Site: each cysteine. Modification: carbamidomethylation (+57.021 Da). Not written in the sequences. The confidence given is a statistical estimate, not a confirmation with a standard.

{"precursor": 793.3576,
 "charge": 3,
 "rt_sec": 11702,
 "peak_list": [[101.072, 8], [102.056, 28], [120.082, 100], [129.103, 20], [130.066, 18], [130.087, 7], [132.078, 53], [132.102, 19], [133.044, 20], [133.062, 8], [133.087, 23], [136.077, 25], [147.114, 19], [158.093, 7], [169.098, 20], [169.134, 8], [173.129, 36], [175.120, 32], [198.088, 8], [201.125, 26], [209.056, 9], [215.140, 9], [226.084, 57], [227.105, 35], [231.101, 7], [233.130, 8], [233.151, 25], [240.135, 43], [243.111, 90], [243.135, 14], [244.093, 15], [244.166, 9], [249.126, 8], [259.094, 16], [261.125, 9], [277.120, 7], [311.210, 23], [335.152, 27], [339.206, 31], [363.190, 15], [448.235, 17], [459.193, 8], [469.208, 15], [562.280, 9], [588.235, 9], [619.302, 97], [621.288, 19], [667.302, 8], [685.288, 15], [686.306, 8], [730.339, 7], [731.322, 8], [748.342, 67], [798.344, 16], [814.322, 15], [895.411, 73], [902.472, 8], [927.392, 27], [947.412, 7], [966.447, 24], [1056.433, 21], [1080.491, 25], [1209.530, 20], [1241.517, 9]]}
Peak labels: 120.082: F immonium | 619.302: y5 | 243.111: b2 | 895.411: y7 | 748.342: y6 | 226.084: b2-NH3 | 227.105: PE internal | 175.120: y1 | 102.056: E immonium | 335.152: y2 | 927.392: b8 | 1080.491: y9 | 966.447: y8 | 1056.433: b9 | 133.044: C(cam) immonium | 1209.530: y10 | 448.235: y3 | 798.344: b7 | 259.094: EE internal | 685.288: PEPTME internal | 244.093: EN internal | 469.208: b4 | 243.135: EI internal | 215.140: EI-CO internal | 562.280: y4 | 588.235: PTMEE internal | 249.126: FQ[+0.9840]-CO internal | 667.302: b6 | 459.193: EPTM internal | 101.072: Q immonium | 731.322: y6-NH3 | 277.120: FQ[+0.9840] internal | 158.093: y1-NH3
Hits: {"NQPEPTMEEIENAFQ[+0.9840]GNLCR": 0.99}
Mods: deamidation on Q15
Molecular formula: C98H152N28O37S2
Mass error: +8.2 ppm
Intensity explained: 63%
Taxon: Homo sapiens
Precursor neutral mass: 2377.051 Da

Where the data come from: The sample is from Homo sapiens. Recorded for this sample: method: Q Exactive, LC-MS/MS. Digested with trypsin. Acquired with HCD fragmentation.